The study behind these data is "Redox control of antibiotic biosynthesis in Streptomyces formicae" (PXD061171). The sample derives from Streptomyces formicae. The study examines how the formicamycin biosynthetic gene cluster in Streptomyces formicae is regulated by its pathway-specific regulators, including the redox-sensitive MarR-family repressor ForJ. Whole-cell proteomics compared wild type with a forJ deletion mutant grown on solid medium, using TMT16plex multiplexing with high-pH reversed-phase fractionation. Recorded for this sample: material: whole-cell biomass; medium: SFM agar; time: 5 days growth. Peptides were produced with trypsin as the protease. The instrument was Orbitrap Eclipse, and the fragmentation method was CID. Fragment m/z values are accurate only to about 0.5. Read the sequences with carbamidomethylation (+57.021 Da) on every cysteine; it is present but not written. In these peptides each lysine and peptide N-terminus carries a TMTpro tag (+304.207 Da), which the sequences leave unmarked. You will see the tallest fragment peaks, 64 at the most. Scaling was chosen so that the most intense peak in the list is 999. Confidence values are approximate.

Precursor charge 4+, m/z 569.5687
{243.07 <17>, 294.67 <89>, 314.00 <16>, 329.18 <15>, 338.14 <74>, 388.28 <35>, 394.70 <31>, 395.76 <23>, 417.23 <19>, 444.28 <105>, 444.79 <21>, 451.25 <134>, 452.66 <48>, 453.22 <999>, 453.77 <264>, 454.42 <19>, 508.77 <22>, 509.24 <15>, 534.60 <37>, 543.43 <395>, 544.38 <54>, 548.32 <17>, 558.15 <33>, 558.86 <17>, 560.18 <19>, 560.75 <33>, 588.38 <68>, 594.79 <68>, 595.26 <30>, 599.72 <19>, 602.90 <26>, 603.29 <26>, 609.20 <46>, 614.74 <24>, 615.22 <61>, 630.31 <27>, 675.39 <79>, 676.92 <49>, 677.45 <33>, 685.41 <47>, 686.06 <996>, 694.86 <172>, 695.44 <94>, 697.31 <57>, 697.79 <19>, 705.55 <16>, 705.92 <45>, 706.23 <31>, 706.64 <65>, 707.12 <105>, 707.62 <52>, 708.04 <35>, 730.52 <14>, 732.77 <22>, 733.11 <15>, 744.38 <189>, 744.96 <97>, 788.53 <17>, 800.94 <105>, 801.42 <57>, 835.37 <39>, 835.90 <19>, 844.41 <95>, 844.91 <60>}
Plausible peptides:
1. TLRDDPADAEVLSHK 0.99
Molecular formula: C86[13C]14H165N23[15N]4O32
Mass error: -0.4 ppm
Intensity explained: 55%
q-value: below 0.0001
Neutral mass: 2274.246 Da
Order not shown by the fragments: T1-D5, P6-D8, L12-S13
Peak assignments: 294.67 [y2++] | 444.28 [y5++ or b5-H2O++] | 451.25 [y1+] | 453.22 [b5++] | 588.38 [y2+] | 594.79 [b8++] | 630.31 [b9++] | 686.06 [y10++] | 694.86 [b10++] | 744.38 [b11++] | 800.94 [y12++ or b12++] | 844.41 [b13++]